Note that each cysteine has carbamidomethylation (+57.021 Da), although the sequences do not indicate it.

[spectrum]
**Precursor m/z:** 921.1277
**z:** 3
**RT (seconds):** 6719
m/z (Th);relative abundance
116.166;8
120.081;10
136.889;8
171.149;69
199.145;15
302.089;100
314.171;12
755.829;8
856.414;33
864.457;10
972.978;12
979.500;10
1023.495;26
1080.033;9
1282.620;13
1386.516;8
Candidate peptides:
1. VVDSTTITASFDETTTLDDVDKLFK: 90%
Modifications: none
Molecular formula: C121H193N27O46
Cleavages seen: 6 of 24
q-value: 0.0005
Assignments:
120.08 → F immonium
171.15 → a2
199.15 → b2
314.17 → b3
972.98 → y17^2+
979.50 → y8
1023.50 → y18^2+
1080.03 → y19^2+

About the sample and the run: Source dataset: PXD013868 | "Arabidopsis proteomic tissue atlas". Biological source: Arabidopsis thaliana. Conditions of this sample: strain: Columbia-0; genotype: wild type. Proteins were digested with trypsin. The fragmentation method was HCD, and the measurements were made on Q Exactive HF.